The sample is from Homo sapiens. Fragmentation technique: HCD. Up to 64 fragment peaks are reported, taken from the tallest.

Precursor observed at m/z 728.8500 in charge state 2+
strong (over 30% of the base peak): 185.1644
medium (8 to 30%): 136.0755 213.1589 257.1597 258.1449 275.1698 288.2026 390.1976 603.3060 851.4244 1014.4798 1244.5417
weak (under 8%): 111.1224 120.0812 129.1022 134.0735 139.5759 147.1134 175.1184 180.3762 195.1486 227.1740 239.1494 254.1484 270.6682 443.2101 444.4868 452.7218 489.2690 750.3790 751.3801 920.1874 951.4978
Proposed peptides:
- LVDDYTFNVDQK (prob. 99%)
Formula: C65H97N15O23; Monoisotopic mass: 1455.6882 Da; Error: -1.9 ppm; Bond coverage: 9 of 11; Source protein: Negative elongation factor B (NELFB, Q8WX92); Protein positions: 381-392; Protein's organism: Homo sapiens; Observed mass: 1455.685 Da
What each peak is:
a2: 185.1644
b2: 213.1589
y2-NH3: 258.1449
y10: 1244.5417
y7: 851.4244
Y immonium: 136.0755
y2: 275.1698
y3: 390.1976
y5: 603.3060
y8: 1014.4798
y2-H2O: 257.1597
y6: 750.3790
y4: 489.2690
y1-H2O: 129.1022
b4: 443.2101
y1: 147.1134
F immonium: 120.0812
b2-H2O: 195.1486